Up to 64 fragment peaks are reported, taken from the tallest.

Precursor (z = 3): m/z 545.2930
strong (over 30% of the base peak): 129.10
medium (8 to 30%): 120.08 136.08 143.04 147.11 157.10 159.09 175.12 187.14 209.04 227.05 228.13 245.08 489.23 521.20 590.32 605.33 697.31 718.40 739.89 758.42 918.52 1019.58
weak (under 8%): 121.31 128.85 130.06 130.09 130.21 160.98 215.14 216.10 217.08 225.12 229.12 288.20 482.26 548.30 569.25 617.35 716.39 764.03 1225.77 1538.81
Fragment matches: 147.11: y1; 548.30: y5; 605.33: y6; 718.40: y7; 918.52: y9; 1019.58: y10; 617.35: y12(2+); 157.10: b2; 130.09: y1-NH3; 129.10: a2
ID: GVDELTTSLIGN(+0.98)GTKK (90%)
Modifications: deamidation on N12 | Share of listed intensity explained: 38% | Backbone bonds with an ion: 8 of 15 | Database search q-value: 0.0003 | Protein: Predicted Zn-dependent peptidase (SAMN05444388_101391, A0A1M5GG65) | Taxon: Flavobacterium johnsoniae | Neutral mass: 1632.857 Da | Residues whose order the peaks leave open: G1-V2, D3-E4, L5-T6, S8-L9, N12-K15

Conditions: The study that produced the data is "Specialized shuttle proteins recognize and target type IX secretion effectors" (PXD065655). The sample derives from Flavobacterium johnsoniae. Experimental condition: strain: CJ1827 (streptomycin-resistant derivative of ATCC 17061); material: cell lysate; medium: Casitone Yeast Extract (CYE); extract: anti-GFP co-immunoprecipitation after DSSO cross-linking. The digest was prepared with trypsin. The peptides were measured on Q Exactive Plus. The peak lists were processed by MaxQuant, which moves fragments of known charge to their 1+ m/z.